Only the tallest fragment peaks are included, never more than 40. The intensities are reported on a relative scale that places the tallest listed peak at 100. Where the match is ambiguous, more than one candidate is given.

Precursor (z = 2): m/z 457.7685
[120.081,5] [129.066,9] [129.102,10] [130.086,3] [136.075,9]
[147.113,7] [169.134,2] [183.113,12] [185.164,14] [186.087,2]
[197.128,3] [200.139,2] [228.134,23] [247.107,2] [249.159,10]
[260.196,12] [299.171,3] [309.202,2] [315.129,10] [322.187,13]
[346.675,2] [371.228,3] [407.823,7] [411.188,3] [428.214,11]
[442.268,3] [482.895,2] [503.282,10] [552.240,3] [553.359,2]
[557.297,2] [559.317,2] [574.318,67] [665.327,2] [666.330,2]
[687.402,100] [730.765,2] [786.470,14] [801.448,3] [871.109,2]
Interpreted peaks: 129.07 b2+ | 129.10 y1-H2O+ | 130.09 y1-NH3+ | 147.11 y1+ | 186.09 int(AN) | 200.14 a3+ | 228.13 b3+ | 260.20 y2+ | 299.17 int(LAN) | 315.13 int(ANE) | 371.23 y3-H2O+ | 428.21 int(LANE) | 503.28 y4+ | 557.30 y5-NH3+ | 574.32 y5+ | 687.40 y6+ | 786.47 y7+
Likeliest peptide: GAVLANELK, probability 0.99
Mods: none | Molecular formula: C40H71N11O13 | Calculated monoisotopic mass: 913.5233 Da | Precursor error: -0.9 ppm | Bonds covered: 6 of 8 | Precursor neutral mass: 913.522 Da | Stretches of unproven order: G1-A2, N6-E7

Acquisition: Species: Arabidopsis thaliana. Sample conditions: strain: Col-0; extract: anti-YFP co-immunoprecipitate. Proteins were digested with trypsin. Instrument of acquisition: Q Exactive. Peaks come from MaxQuant's processed lists, in which most multiply charged fragments are given as 1+.